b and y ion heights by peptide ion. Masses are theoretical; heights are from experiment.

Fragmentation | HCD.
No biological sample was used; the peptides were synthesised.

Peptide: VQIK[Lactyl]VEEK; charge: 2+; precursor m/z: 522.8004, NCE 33
- mz = 147.11, ab = 34, annotation = y1
- mz = 228.13, ab = 81, annotation = b2
- mz = 276.16, ab = 25, annotation = y2
- mz = 504.27, ab = 59, annotation = y4
- mz = 704.38, ab = 50, annotation = y5
- mz = 817.47, ab = 100, annotation = y6

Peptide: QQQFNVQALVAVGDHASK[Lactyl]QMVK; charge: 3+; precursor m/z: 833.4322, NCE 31
- mz = 147.11, ab = 80, annotation = y1
- mz = 246.18, ab = 41, annotation = y2
- mz = 257.12, ab = 97, annotation = b2
- mz = 377.22, ab = 18, annotation = y3
- mz = 385.18, ab = 34, annotation = b3
- mz = 500.77, ab = 27, annotation = y8 2+
- mz = 505.28, ab = 24, annotation = y4
- mz = 532.25, ab = 2, annotation = b4
- mz = 558.28, ab = 7, annotation = y9 2+
- mz = 586.79, ab = 23, annotation = y10 2+
- mz = 636.32, ab = 51, annotation = y11 2+
- mz = 646.29, ab = 8, annotation = b5
- mz = 671.84, ab = 43, annotation = y12 2+
- mz = 705.40, ab = 11, annotation = y5
- mz = 721.38, ab = 40, annotation = y13 2+
- mz = 745.36, ab = 8, annotation = b6
- mz = 777.92, ab = 31, annotation = y14 2+
- mz = 792.43, ab = 29, annotation = y6
- mz = 813.44, ab = 58, annotation = y15 2+
- mz = 863.47, ab = 30, annotation = y7
- mz = 873.42, ab = 11, annotation = b7
- mz = 877.47, ab = 59, annotation = y16 2+
- mz = 897.45, ab = 1, annotation = b17 2+
- mz = 927.00, ab = 37, annotation = y17 2+
- mz = 944.46, ab = 8, annotation = b8
- mz = 984.02, ab = 34, annotation = y18 2+
- mz = 997.51, ab = 7, annotation = b18 2+
- mz = 1000.52, ab = 37, annotation = y8
- mz = 1057.54, ab = 33, annotation = b9
- mz = 1057.56, ab = 33, annotation = y19 2+
- mz = 1115.55, ab = 16, annotation = y9
- mz = 1121.59, ab = 25, annotation = y20 2+
- mz = 1172.57, ab = 100, annotation = y10
- mz = 1176.59, ab = 1, annotation = b21 2+
- mz = 1271.64, ab = 64, annotation = y11
- mz = 1342.68, ab = 83, annotation = y12
- mz = 1441.75, ab = 46, annotation = y13
- mz = 1554.83, ab = 11, annotation = y14
- mz = 1625.87, ab = 27, annotation = y15
- mz = 1635.82, ab = 2, annotation = b15
- mz = 1706.86, ab = 2, annotation = b16
- mz = 1852.99, ab = 4, annotation = y17

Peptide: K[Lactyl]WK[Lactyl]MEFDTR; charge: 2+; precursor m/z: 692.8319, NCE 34
- mz = 175.12, ab = 31, annotation = y1
- mz = 276.17, ab = 78, annotation = y2
- mz = 387.20, ab = 24, annotation = b2
- mz = 391.19, ab = 6, annotation = y3
- mz = 538.26, ab = 11, annotation = y4
- mz = 587.32, ab = 24, annotation = b3
- mz = 667.30, ab = 23, annotation = y5
- mz = 718.36, ab = 3, annotation = b4
- mz = 798.35, ab = 65, annotation = y6
- mz = 998.46, ab = 100, annotation = y7
- mz = 1184.54, ab = 25, annotation = y8

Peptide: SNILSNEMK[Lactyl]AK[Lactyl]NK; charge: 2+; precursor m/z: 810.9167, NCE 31
- mz = 147.11, ab = 81, annotation = y1
- mz = 202.08, ab = 100, annotation = b2
- mz = 261.16, ab = 18, annotation = y2
- mz = 315.17, ab = 55, annotation = b3
- mz = 428.25, ab = 8, annotation = b4
- mz = 432.24, ab = 2, annotation = y6 2+
- mz = 461.27, ab = 11, annotation = y3
- mz = 515.28, ab = 3, annotation = b5
- mz = 532.31, ab = 16, annotation = y4
- mz = 545.27, ab = 2, annotation = b9 2+
- mz = 732.43, ab = 6, annotation = y5
- mz = 758.37, ab = 6, annotation = b7
- mz = 767.40, ab = 1, annotation = y12 2+
- mz = 863.47, ab = 15, annotation = y6
- mz = 889.41, ab = 1, annotation = b8
- mz = 992.51, ab = 5, annotation = y7
- mz = 1106.55, ab = 21, annotation = y8
- mz = 1160.56, ab = 1, annotation = b10
- mz = 1193.58, ab = 19, annotation = y9
- mz = 1306.67, ab = 14, annotation = y10

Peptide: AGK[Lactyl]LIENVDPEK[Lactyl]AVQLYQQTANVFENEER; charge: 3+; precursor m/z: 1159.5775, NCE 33
- mz = 175.12, ab = 32, annotation = y1
- mz = 329.18, ab = 70, annotation = b3
- mz = 442.27, ab = 35, annotation = b4
- mz = 547.25, ab = 22, annotation = y4
- mz = 555.35, ab = 22, annotation = b5
- mz = 676.29, ab = 15, annotation = y5
- mz = 823.36, ab = 100, annotation = y6
- mz = 897.50, ab = 24, annotation = b8
- mz = 922.43, ab = 16, annotation = y7
- mz = 1012.53, ab = 24, annotation = b9
- mz = 1036.47, ab = 38, annotation = y8
- mz = 1107.51, ab = 43, annotation = y9
- mz = 1109.58, ab = 14, annotation = b10
- mz = 1208.55, ab = 38, annotation = y10
- mz = 1336.61, ab = 33, annotation = y11
- mz = 1464.67, ab = 23, annotation = y12
- mz = 1627.73, ab = 27, annotation = y13

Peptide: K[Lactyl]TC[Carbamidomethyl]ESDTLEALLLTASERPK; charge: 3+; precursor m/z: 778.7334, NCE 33
- mz = 147.11, ab = 45, annotation = y1
- mz = 244.17, ab = 11, annotation = y2
- mz = 302.17, ab = 19, annotation = b2
- mz = 616.34, ab = 22, annotation = y5
- mz = 687.38, ab = 53, annotation = y6
- mz = 788.43, ab = 100, annotation = y7
- mz = 901.51, ab = 85, annotation = y8
- mz = 1014.59, ab = 50, annotation = y9
- mz = 1046.02, ab = 23, annotation = b18 2+
- mz = 1127.68, ab = 16, annotation = y10
- mz = 1327.76, ab = 26, annotation = y12

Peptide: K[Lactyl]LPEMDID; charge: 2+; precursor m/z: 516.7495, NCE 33
- mz = 134.04, ab = 72, annotation = y1
- mz = 247.13, ab = 39, annotation = y2
- mz = 314.21, ab = 100, annotation = b2
- mz = 411.26, ab = 18, annotation = b3
- mz = 540.30, ab = 64, annotation = b4
- mz = 671.34, ab = 30, annotation = b5
- mz = 786.37, ab = 54, annotation = b6

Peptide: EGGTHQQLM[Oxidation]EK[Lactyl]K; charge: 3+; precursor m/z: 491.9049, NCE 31
- mz = 147.11, ab = 21, annotation = y1
- mz = 187.07, ab = 4, annotation = b2
- mz = 312.16, ab = 14, annotation = y4 2+
- mz = 347.23, ab = 39, annotation = y2
- mz = 368.70, ab = 13, annotation = y5 2+
- mz = 476.27, ab = 37, annotation = y3
- mz = 564.24, ab = 3, annotation = b10 2+
- mz = 565.29, ab = 10, annotation = y8 2+
- mz = 610.26, ab = 13, annotation = b6
- mz = 615.81, ab = 3, annotation = y9 2+
- mz = 623.31, ab = 100, annotation = y4
- mz = 644.32, ab = 8, annotation = y10 2+
- mz = 672.83, ab = 6, annotation = y11 2+
- mz = 736.39, ab = 12, annotation = y5
- mz = 738.32, ab = 2, annotation = b7
- mz = 864.45, ab = 1, annotation = y6
- mz = 992.51, ab = 2, annotation = y7
- mz = 998.44, ab = 1, annotation = b9
- mz = 1127.48, ab = 1, annotation = b10